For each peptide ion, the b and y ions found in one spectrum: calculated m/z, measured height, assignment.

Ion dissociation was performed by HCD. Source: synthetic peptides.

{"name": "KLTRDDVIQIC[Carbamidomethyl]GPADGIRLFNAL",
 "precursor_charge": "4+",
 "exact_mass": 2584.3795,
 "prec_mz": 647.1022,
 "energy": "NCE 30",
 "mass": [132.102, 203.139, 242.186, 414.732, 471.274, 535.304, 591.846, 670.358, 671.861, 700.372, 708.053, 729.389, 733.436, 757.076, 784.417, 795.090, 818.769, 828.457, 841.930, 941.541, 1018.568, 1069.600],
 "relInt": [1000, 211, 32, 53, 151, 650, 339, 62, 169, 436, 121, 66, 73, 55, 140, 287, 146, 56, 95, 135, 114, 120],
 "label": ["y1", "y2", "b2", "b7++", "b8++", "b9++", "b10++", "b18+++", "b11++", "b12++", "b19+++", "b6", "y6", "b20+++", "b14++", "b21+++", "b22+++", "b7", "b15++", "b8", "y9", "b9"]}

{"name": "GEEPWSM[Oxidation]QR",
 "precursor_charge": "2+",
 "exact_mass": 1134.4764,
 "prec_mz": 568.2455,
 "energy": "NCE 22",
 "mass": [175.119, 187.071, 303.178, 316.114, 362.166, 410.692, 413.167, 450.213, 475.213, 537.245, 539.735, 599.246, 686.278, 723.324, 820.377, 833.313, 949.420],
 "relInt": [12, 231, 28, 117, 33, 1000, 14, 26, 161, 101, 4, 19, 6, 54, 467, 12, 57],
 "label": ["y1", "b2", "y2", "b3", "y5++", "y6++", "b4", "y3", "y7++", "y4", "y8++", "b5", "b6", "y5", "y6", "b7", "y7"]}

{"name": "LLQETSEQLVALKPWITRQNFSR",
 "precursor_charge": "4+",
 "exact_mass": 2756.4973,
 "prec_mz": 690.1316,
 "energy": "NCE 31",
 "mass": [175.119, 227.175, 355.234, 435.567, 454.738, 478.265, 484.277, 511.281, 539.639, 572.662, 585.324, 604.320, 610.356, 651.321, 652.847, 653.043, 696.057, 716.894, 725.067, 758.750, 773.436, 801.399, 801.764, 807.422, 808.955, 844.450, 858.489, 882.145, 908.470, 915.031, 929.457, 979.060, 1043.581, 1087.097, 1137.621, 1202.143],
 "relInt": [102, 327, 90, 28, 13, 24, 25, 24, 75, 106, 25, 47, 77, 17, 620, 90, 104, 315, 190, 249, 324, 20, 177, 16, 1000, 94, 825, 20, 15, 454, 45, 251, 91, 137, 179, 46],
 "label": ["y1", "b2", "b3", "y10+++", "y7++", "y11+++", "b4", "y8++", "y13+++", "y14+++", "b5", "y9++", "y15+++", "y5", "y10++", "y16+++", "y17+++", "y11++", "y18+++", "y19+++", "y12++", "b7", "y20+++", "y6", "y13++", "y21+++", "y14++", "y22+++", "y7", "y15++", "b8", "y16++", "y17++", "y18++", "y19++", "y20++"]}

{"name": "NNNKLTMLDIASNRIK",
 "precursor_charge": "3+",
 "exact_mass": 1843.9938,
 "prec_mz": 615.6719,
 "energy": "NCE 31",
 "mass": [147.113, 229.093, 260.197, 309.190, 344.709, 401.251, 458.764, 515.306, 522.761, 584.315, 617.373, 631.350, 685.363, 687.892, 688.410, 751.940, 801.494, 816.403, 916.521, 1044.514],
 "relInt": [449, 166, 114, 83, 129, 264, 125, 109, 273, 92, 593, 200, 126, 322, 1000, 136, 195, 217, 306, 263],
 "label": ["y1", "b2", "y2", "y5++", "y6++", "y7++", "y8++", "y9++", "b9++", "b5", "y5", "y11++", "b6", "y12++", "y6", "y13++", "y7", "b7", "y8", "b9"]}

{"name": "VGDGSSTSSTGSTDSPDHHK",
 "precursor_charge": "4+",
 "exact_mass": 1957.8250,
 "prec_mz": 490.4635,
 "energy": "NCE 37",
 "mass": [147.113, 157.097, 272.124, 284.172, 317.159, 329.146, 360.675, 416.178, 421.231, 468.712, 503.210, 512.228, 536.258, 540.739, 591.263, 633.310, 634.779, 720.342, 835.369, 936.391, 936.417, 1023.449, 1080.470],
 "relInt": [481, 562, 182, 719, 159, 114, 298, 204, 856, 288, 301, 124, 126, 497, 346, 1000, 228, 954, 645, 412, 412, 301, 264],
 "label": ["y1", "b2", "b3", "y2", "y5++", "b4", "y6++", "b5", "y3", "y8++", "b6", "y9++", "y4", "y10++", "y11++", "y5", "y12++", "y6", "y7", "b11", "y8", "y9", "y10"]}

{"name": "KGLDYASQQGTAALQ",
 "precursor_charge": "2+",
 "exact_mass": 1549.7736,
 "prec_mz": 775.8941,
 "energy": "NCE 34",
 "mass": [147.076, 260.160, 299.208, 331.198, 402.235, 414.235, 432.217, 496.246, 524.757, 575.280, 577.298, 610.799, 648.335, 735.367, 863.426, 974.490, 991.484, 1048.506, 1149.553, 1220.591, 1291.628, 1404.712],
 "relInt": [1000, 519, 37, 33, 19, 143, 29, 85, 110, 109, 121, 36, 265, 136, 217, 23, 139, 55, 52, 83, 156, 27],
 "label": ["y1", "y2", "b3", "y3", "y4", "b4", "b8++", "b9++", "b10++", "b11++", "b5", "b12++", "b6", "b7", "b8", "y10", "b9", "b10", "b11", "b12", "b13", "b14"]}

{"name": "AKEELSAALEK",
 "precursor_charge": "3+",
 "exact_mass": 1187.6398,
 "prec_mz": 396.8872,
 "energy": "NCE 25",
 "mass": [147.113, 195.123, 200.139, 229.616, 230.642, 266.160, 276.155, 286.158, 309.676, 329.182, 329.674, 365.193, 366.219, 389.239, 458.225, 460.277, 531.314, 559.309, 571.309, 618.346, 658.341, 729.378, 731.430, 800.415],
 "relInt": [160, 33, 85, 35, 77, 97, 291, 34, 141, 39, 110, 32, 8, 488, 409, 1000, 798, 56, 221, 714, 127, 105, 10, 34],
 "label": ["y1", "y3++", "b2", "b4++", "y4++", "y5++", "y2", "b5++", "y6++", "b3", "b6++", "b7++", "y7++", "y3", "b4", "y4", "y5", "y10++", "b5", "y6", "b6", "b7", "y7", "b8"]}

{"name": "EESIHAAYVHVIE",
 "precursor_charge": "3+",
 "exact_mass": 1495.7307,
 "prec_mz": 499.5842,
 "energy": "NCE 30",
 "mass": [148.060, 259.092, 261.145, 360.213, 497.272, 519.772, 569.270, 576.314, 596.340, 618.804, 619.830, 675.346, 684.351, 759.404, 830.441, 901.478, 1000.473],
 "relInt": [1000, 47, 307, 32, 106, 320, 84, 74, 67, 26, 263, 50, 54, 69, 56, 84, 80],
 "label": ["y1", "b2", "y2", "y3", "y4", "y9++", "b10++", "y10++", "y5", "b11++", "y11++", "b12++", "y12++", "y6", "y7", "y8", "b9"]}

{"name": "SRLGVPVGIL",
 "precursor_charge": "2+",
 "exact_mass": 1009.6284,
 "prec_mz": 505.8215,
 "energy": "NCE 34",
 "mass": [132.102, 245.186, 305.687, 383.732, 498.329, 513.314, 709.436, 766.457, 879.541],
 "relInt": [318, 79, 142, 112, 49, 206, 117, 1000, 199],
 "label": ["y1", "y2", "b6++", "b8++", "y5", "b5", "b7", "b8", "b9"]}

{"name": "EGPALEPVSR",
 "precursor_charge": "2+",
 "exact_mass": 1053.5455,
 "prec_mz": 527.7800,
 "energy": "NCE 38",
 "mass": [175.119, 187.071, 262.151, 284.124, 355.161, 361.219, 434.748, 458.272, 468.245, 587.315, 700.399, 771.436, 868.489],
 "relInt": [184, 51, 63, 47, 29, 13, 82, 1000, 30, 528, 417, 254, 37],
 "label": ["y1", "b2", "y2", "b3", "b4", "y3", "y8++", "y4", "b5", "y5", "y6", "y7", "y8"]}

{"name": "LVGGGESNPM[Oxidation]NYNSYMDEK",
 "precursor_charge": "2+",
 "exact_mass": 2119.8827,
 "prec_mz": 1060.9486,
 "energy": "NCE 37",
 "mass": [147.113, 213.160, 270.181, 276.155, 327.203, 384.224, 391.182, 513.267, 522.223, 600.299, 685.286, 704.281, 714.342, 772.318, 886.361, 1049.424, 1163.467, 1310.503, 1407.556],
 "relInt": [401, 331, 87, 1000, 74, 54, 740, 108, 935, 74, 538, 210, 51, 714, 672, 395, 333, 104, 264],
 "label": ["y1", "b2", "b3", "y2", "b4", "b5", "y3", "b6", "y4", "b7", "y5", "y11++", "b8", "y6", "y7", "y8", "y9", "y10", "y11"]}

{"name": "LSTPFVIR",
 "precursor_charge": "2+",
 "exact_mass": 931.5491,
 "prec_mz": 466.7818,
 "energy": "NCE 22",
 "mass": [175.119, 201.123, 267.674, 288.203, 302.171, 316.200, 366.724, 387.271, 410.240, 534.340, 546.292, 631.393, 645.361, 732.440, 819.472],
 "relInt": [29, 236, 20, 41, 39, 678, 809, 74, 3, 127, 1, 1000, 2, 299, 195],
 "label": ["y1", "b2", "y4++", "y2", "b3", "y5++", "y6++", "y3", "y7++", "y4", "b5", "y5", "b6", "y6", "y7"]}